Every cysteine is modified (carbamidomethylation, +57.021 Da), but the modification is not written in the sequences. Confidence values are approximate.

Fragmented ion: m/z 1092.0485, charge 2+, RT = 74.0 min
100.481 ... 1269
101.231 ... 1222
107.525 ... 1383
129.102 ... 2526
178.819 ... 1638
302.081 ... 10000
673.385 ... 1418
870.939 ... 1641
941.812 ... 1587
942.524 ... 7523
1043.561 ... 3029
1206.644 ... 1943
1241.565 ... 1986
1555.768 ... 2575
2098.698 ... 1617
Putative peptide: AIEEGKSDFYTPATGINELK (0.90)
Modifications: none; Theoretical neutral mass: 2182.0794 Da; Intensity explained: 55%; Protein match: Aminotransferase (BSQ49_04805, A0A3Q8C990); Position in protein: 55-74; Residues the ladder does not order: A1-E4, G5-K6, S7-F9, P12-T14, G15-K20
Matched peaks:
m/z 129.102: y1-H2O
m/z 673.385: y6
m/z 870.939: y16²⁺
m/z 942.524: y9
m/z 1043.561: y10
m/z 1206.644: y11
m/z 1241.565: b11
m/z 1555.768: y14

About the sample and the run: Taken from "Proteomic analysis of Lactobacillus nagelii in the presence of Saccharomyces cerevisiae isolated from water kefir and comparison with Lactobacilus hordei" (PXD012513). Experimental condition: organism: Liquorilactobacillus hordei; strain: TMW 1.1822; material: whole culture cells; treatment: none (single culture); time: 10 hour; medium: water kefir medium. Digestion: trypsin. Acquisition: HCD on Q Exactive HF.